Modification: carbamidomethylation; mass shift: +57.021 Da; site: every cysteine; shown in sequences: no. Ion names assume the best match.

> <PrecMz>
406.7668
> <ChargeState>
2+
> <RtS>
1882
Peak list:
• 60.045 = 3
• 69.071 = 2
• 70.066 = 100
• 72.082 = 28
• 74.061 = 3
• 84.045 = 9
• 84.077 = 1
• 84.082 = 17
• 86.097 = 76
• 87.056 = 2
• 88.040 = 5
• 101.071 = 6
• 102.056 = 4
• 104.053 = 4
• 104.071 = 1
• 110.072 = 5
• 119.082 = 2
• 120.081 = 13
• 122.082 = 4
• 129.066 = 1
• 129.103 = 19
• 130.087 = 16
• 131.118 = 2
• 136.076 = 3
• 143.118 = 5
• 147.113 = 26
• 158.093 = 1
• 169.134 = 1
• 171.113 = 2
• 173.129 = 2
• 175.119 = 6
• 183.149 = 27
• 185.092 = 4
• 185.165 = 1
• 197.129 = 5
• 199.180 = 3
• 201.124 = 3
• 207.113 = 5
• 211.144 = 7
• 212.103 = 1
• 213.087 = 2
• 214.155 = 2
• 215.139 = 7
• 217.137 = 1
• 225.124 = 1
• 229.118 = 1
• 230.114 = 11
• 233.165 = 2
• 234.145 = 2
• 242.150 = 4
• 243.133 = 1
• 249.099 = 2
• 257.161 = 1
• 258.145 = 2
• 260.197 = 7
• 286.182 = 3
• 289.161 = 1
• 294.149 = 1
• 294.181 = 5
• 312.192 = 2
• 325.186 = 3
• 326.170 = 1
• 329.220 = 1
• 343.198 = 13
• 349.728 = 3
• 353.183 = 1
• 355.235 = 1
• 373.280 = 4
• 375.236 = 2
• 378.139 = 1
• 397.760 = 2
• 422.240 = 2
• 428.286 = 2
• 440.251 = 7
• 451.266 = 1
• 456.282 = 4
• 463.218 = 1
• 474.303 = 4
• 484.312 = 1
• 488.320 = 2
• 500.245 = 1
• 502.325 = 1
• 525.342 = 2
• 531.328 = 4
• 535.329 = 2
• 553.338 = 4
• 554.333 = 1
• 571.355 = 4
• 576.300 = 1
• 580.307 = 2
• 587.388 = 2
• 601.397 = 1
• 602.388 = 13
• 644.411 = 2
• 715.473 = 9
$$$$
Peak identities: 70.066 (Imm-P); 74.061 (Imm-T); 84.045 (Imm-Q-17); 84.082 (Imm-K-17); 86.097 (Imm-L/I); 101.071 (Imm-Q); 129.103 (y1-18); 130.087 (y1-17); 147.113 (y1); 183.149 (a2); 197.129 (int. LT-18); 211.144 (b2); 212.103 (int. TQ-18); 214.155 (int. QL-28); 215.139 (int. LT); 230.114 (int. TQ); 242.150 (int. QL); 260.197 (y2); 294.181 (b3-18); 312.192 (b3); 325.186 (int. LTQ-18); 343.198 (int. LTQ); 349.728 (y6-17^2); 355.235 (int. QLI); 373.280 (y3); 397.760 (precursor-18^2); 422.240 (b4-18); 440.251 (b4); 456.282 (int. LTQL); 484.312 (y4-17); 525.342 (a5); 535.329 (b5-18); 553.338 (b5); 602.388 (y5); 715.473 (y6)
Candidate peptides:
1. PLTQLIK 98%
Chemical formula: C38H69N9O10 | Mass error: +2.8 ppm | Intensity explained: 71% | Backbone bonds with an ion: 6 of 6 | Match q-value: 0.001 | Order not fixed by the main ion series: none

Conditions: Cleavage enzyme: trypsin. Fragmentation method: HCD.